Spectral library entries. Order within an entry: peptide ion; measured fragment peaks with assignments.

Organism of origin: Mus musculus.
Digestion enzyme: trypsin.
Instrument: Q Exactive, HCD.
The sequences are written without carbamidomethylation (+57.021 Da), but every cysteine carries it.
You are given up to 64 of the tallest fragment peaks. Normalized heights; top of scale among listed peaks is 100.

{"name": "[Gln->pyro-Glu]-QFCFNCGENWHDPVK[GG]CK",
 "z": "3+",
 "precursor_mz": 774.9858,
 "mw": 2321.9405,
 "mzs": [175.118, 185.128, 195.087, 199.107, 205.063, 231.112, 242.149, 259.106, 276.134, 279.132, 280.111, 292.129, 307.142, 318.146, 328.127, 363.165, 391.141, 419.137, 422.148, 475.195, 499.243, 549.279, 592.291, 617.346, 624.325, 656.362, 683.277, 688.379, 689.867, 704.818, 722.384, 732.346, 739.276, 742.340, 745.400, 813.842, 822.353, 829.447, 840.276, 860.428, 862.839, 870.867, 879.378, 884.884, 899.313, 925.011, 942.456, 943.453, 944.421, 944.902, 946.469, 946.982, 952.908, 997.488, 1002.555, 1013.353, 1014.512, 1017.575, 1028.559, 1238.659, 1309.692, 1310.705, 1311.701, 1543.808],
 "intensities": [5, 5, 4, 4, 30, 23, 6, 18, 11, 5, 18, 5, 31, 29, 10, 10, 10, 100, 11, 12, 5, 26, 5, 5, 16, 39, 5, 6, 11, 4, 6, 6, 6, 42, 66, 11, 43, 5, 10, 19, 5, 22, 43, 5, 11, 16, 10, 14, 12, 5, 5, 24, 29, 17, 4, 11, 5, 10, 4, 4, 5, 10, 34, 6],
 "annotation": ["", "", "", "", "", "a2+", "", "b2+", "", "", "", "", "y2+", "", "", "", "a3+", "b3+", "internal CFN", "", "y7++", "y3+", "y8++", "", "", "", "", "", "", "y10-H2O++", "", "", "", "y11++", "y5+", "y12-NH3++", "y12++", "", "b6+", "y6+", "", "y13-NH3++", "y13++", "", "", "", "", "", "", "", "", "", "y14++", "y7+", "", "", "", "", "", "", "", "", "", ""]}
Certainty: very likely, 90%
Other contenders: [Gln->pyro-Glu]-QFCFNCGENWHDPVKCK[GG], long shot, 10%

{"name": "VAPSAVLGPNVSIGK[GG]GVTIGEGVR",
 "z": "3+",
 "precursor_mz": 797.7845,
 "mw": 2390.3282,
 "mzs": [167.081, 171.112, 175.119, 185.092, 212.102, 215.139, 238.118, 256.129, 258.145, 269.124, 311.173, 327.202, 331.208, 337.186, 340.197, 355.197, 368.192, 398.241, 408.223, 426.233, 440.285, 460.249, 468.282, 481.275, 500.284, 507.292, 517.273, 525.304, 539.319, 550.296, 565.316, 568.308, 593.833, 630.355, 638.387, 650.372, 693.891, 731.403, 736.395, 741.078, 741.415, 743.423, 764.425, 830.479, 835.466, 840.459, 848.972, 867.467, 877.483, 887.493, 904.486, 934.021, 983.562, 1018.533, 1019.077, 1062.589, 1109.610, 1111.120, 1129.633, 1186.656, 1299.738, 1386.773, 1485.831, 1753.947],
 "intensities": [11, 18, 11, 18, 10, 9, 28, 51, 8, 5, 8, 38, 18, 5, 5, 58, 12, 8, 10, 23, 12, 5, 35, 12, 5, 5, 53, 29, 10, 9, 10, 5, 19, 18, 12, 9, 6, 70, 10, 10, 21, 5, 8, 19, 13, 5, 35, 14, 80, 100, 9, 50, 18, 5, 11, 14, 5, 17, 16, 81, 19, 50, 5, 12],
 "annotation": ["internal PS-H2O", "b2+", "y1+", "internal PS", "internal PN", "internal TI", "internal APS-H2O", "internal APS", "internal SAV", "internal GPN", "internal PNV", "a4+", "y3+", "b4-H2O+", "", "b4+", "internal GPNV", "a5+", "b5-H2O+", "b5+", "", "y4+", "internal PSAVL", "", "internal SIGK[GG]", "b6-H2O+", "y5+", "b6+", "", "", "y10++", "internal PNVSIG", "y11++", "y6+", "b7+", "y12++", "y13++", "y7+", "", "y22+++", "y22+++ isotope", "y14++", "", "y8+", "", "y16-NH3++", "y16++", "", "y17++", "y9+", "", "y18++", "y19++", "", "y20++", "y21++", "", "y22++", "y10+", "y11+", "y12+", "y13+", "y14+", "y17+"]}
Certainty: near certain, 99%

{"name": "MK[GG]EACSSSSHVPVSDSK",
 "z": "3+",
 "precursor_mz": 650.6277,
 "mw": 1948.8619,
 "mzs": [147.113, 216.134, 234.144, 243.144, 253.130, 271.140, 349.171, 374.186, 399.188, 400.182, 436.202, 497.284, 503.226, 556.786, 596.249, 608.791, 610.247, 614.314, 631.962, 632.325, 659.776, 688.809, 724.327, 731.402, 779.841, 788.853, 816.321, 818.319, 846.301, 945.371, 1318.570, 1343.540],
 "intensities": [5, 12, 50, 4, 4, 30, 4, 13, 21, 4, 14, 17, 15, 5, 15, 5, 24, 5, 6, 100, 14, 5, 17, 15, 14, 34, 4, 4, 12, 12, 5, 4],
 "annotation": ["y1+", "y2-H2O+", "y2+", "", "", "", "y3+", "b2+", "internal PVSD", "", "y4+", "", "b3+", "", "", "y12++", "b10++", "y6-H2O+", "", "y6+", "b11++", "y13++", "y14++", "y7+", "y15-H2O++", "y15++", "", "", "", "", "b11+", ""]}
Certainty: near certain, 99%

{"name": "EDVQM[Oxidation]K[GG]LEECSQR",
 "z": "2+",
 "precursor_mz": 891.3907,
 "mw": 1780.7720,
 "mzs": [129.102, 175.119, 245.076, 298.139, 343.161, 390.209, 454.193, 550.235, 655.790, 679.282, 710.819, 711.314, 731.929, 769.853, 808.322, 834.868, 837.413, 847.248, 850.375, 859.884, 883.393, 921.408, 1163.549, 1164.544, 1246.580, 1310.568],
 "intensities": [8, 26, 19, 12, 9, 30, 10, 54, 11, 69, 17, 33, 15, 16, 100, 14, 16, 11, 16, 16, 18, 97, 31, 32, 20, 16],
 "annotation": ["", "y1+", "b2+", "", "internal DVQ", "y3+", "b4-H2O+", "y4+", "y9++", "y5+", "y10-H2O++", "y10-NH3++", "", "", "y6+", "", "", "", "", "", "", "y7+", "y8+", "y8+ isotope", "y9-CH4SO+", "y9+"]}
Certainty: near certain, 99%